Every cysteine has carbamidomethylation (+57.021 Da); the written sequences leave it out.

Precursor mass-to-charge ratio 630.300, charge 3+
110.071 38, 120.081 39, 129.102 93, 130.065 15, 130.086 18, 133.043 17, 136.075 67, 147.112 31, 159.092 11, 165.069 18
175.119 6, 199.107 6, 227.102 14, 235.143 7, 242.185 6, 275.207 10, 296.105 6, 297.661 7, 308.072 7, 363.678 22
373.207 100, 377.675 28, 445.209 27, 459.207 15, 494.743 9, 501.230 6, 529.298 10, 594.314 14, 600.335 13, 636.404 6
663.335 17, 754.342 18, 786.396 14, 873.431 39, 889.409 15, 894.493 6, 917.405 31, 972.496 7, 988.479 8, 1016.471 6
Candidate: PRGPWCYVSGEAGVPEK 90%
Elemental formula: C84H125N23O25S; Theoretical neutral mass: 1887.8938 Da; Intensity explained: 70%; Backbone bonds with an ion: 9 of 16; From protein: Phosphoinositide-3-kinase-interacting protein 1 (PIK3IP1, Q96FE7); Residues: 77-93; Organism: Homo sapiens; Measured neutral mass: 1887.878 Da
Assigned peaks: 147.112 [y(1)]; 373.207 [y(3)]; 529.298 [y(5)]; 600.335 [y(6)]; 786.396 [y(8)]; 873.431 [y(9)]; 972.496 [y(10)]; 594.314 [b(5)]; 297.661 [b(5)^2+]; 754.342 [b(6)]; 377.675 [b(6)^2+]; 917.405 [b(7)]; 459.207 [b(7)^2+]; 1016.471 [b(8)]; 129.102 [y(1)-18]; 130.086 [y(1)-17]; 889.409 [a(7)]; 988.479 [a(8)]; 199.107 [PE-28 internal]; 227.102 [PE internal]; 133.043 [C(cam) immonium]; 136.075 [Y immonium]; 159.092 [W immonium]

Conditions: Species: Homo sapiens. Conditions of this sample: material: urine; clinical group: healthy; extract: protein fraction (ultrafiltration retentate, digested); fraction: fraction 7-9; method: LC-MS/MS, Q Exactive. Fragmentation mode: HCD.